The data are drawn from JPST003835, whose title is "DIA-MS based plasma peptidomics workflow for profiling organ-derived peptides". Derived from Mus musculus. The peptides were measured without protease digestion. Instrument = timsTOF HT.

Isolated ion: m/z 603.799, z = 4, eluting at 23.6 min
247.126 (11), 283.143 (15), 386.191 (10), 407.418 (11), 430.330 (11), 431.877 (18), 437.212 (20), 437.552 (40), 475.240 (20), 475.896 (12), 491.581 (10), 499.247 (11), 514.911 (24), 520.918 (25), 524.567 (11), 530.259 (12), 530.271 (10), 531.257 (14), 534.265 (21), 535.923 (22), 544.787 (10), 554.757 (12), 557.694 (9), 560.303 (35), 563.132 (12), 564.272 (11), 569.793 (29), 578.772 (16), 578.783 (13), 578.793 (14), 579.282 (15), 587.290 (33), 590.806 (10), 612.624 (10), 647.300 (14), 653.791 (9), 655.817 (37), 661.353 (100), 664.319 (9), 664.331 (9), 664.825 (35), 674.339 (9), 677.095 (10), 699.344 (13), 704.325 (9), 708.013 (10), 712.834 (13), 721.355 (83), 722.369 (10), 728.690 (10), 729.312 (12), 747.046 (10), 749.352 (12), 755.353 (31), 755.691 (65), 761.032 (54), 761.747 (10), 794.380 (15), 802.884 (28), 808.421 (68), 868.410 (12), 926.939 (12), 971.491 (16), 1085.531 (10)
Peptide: QEQQRKNFNPGNYFTKGGADL
Assignment confidence: 90%
PTMs: none
Formula: C105H158N32O34
Bond coverage: 9 of 20
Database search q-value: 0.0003
Protein match: Semenoclotin (Q62216)
Residues: 348-368
Precursor neutral mass: 2411.167 Da
Order not fixed by the main ion series: Q1-F8, P10-G11, K16-A19
Assignments:
247.126 11 y2
283.143 15 ?
386.191 10 ?
407.418 11 ?
430.330 11 ?
431.877 18 ?
437.212 20 ?
437.552 40 ?
475.240 20 ?
475.896 12 ?
491.581 10 ?
499.247 11 ?
514.911 24 ?
520.918 25 ?
524.567 11 ?
530.259 12 ?
530.271 10 b8++
531.257 14 ?
534.265 21 y10-H2O++
535.923 22 ?
544.787 10 ?
554.757 12 ?
557.694 9 ?
560.303 35 y6
563.132 12 ?
564.272 11 ?
569.793 29 ?
578.772 16 ?
578.783 13 b9-NH3++
578.793 14 ?
579.282 15 b9-NH3++ isotope
587.290 33 b9++
590.806 10 ?
612.624 10 ?
647.300 14 ?
653.791 9 ?
655.817 37 b11-NH3++
661.353 100 y7
664.319 9 ?
664.331 9 b11++
664.825 35 ?
674.339 9 ?
677.095 10 ?
699.344 13 ?
704.325 9 ?
708.013 10 ?
712.834 13 b12-NH3++
721.355 83 b12++
722.369 10 ?
728.690 10 ?
729.312 12 ?
747.046 10 ?
749.352 12 ?
755.353 31 ?
755.691 65 ?
761.032 54 b20+++
761.747 10 ?
794.380 15 b13-NH3++
802.884 28 b13++
808.421 68 y8
868.410 12 ?
926.939 12 b15++
971.491 16 y9
1085.531 10 y10